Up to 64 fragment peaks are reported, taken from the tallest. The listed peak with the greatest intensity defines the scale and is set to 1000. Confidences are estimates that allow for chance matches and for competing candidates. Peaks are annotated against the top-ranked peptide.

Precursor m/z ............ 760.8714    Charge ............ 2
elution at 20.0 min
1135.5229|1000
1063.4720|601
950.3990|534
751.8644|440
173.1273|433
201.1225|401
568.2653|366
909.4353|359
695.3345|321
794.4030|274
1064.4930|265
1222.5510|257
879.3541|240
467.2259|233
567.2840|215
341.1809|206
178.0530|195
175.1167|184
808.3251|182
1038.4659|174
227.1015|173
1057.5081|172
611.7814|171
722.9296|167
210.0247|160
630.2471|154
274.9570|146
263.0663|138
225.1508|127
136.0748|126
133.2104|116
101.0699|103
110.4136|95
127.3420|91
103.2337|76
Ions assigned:
mz,ion
175.1167,y1
808.3251,y6
879.3541,y7
950.3990,y8
1063.4720,y9
201.1225,b2
341.1809,b4-H2O
173.1273,a2
751.8644,prec-H2O 2+
101.0699,immonium Q
Best candidate: TVASVLAADTQQC[Carboxymethyl]R
Conf.: probable, 90%
Modified residues: carboxymethylation on C13
Calculated mass: 1519.7301 Da
Precursor error: -1.2 ppm
Matched intensity: 37%
Cleavages seen: 6 of 13
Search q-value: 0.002
Species: Homo sapiens
Measured neutral mass: 1519.728 Da

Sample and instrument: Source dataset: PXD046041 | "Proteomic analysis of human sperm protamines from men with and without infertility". The sample material stems from Homo sapiens. Sample conditions: material: sperm; extract: acid-extracted protamines, gel bands of protamine 1 and 2. Protease for the digest: trypsin. Note that the instrument was Orbitrap Fusion Lumos.